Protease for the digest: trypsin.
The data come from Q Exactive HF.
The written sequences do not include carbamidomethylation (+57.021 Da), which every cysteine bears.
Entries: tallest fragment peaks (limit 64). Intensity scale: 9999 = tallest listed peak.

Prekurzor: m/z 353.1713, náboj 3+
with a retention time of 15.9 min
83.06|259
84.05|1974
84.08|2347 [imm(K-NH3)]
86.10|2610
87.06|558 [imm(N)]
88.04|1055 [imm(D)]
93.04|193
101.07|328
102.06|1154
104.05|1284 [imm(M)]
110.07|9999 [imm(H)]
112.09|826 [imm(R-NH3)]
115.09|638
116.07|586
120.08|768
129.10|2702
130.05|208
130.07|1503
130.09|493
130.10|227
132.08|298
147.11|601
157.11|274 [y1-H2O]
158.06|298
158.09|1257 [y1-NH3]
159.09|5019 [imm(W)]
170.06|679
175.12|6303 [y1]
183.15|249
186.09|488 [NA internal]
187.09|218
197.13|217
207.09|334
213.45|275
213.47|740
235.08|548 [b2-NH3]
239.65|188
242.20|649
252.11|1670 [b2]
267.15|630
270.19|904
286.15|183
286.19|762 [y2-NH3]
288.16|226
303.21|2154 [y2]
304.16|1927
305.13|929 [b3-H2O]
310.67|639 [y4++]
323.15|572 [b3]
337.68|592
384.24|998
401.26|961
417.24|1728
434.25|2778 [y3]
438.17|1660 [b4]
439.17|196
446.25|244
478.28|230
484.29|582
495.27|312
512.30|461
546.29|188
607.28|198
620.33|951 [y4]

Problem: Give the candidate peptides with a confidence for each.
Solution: {"HNADWMKR": "99%"}

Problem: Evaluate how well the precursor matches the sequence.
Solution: The computed m/z is 353.1714; the error is therefore -0.2 ppm.

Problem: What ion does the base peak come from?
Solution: m/z 110.07, ion imm(H), the immonium ion of histidine.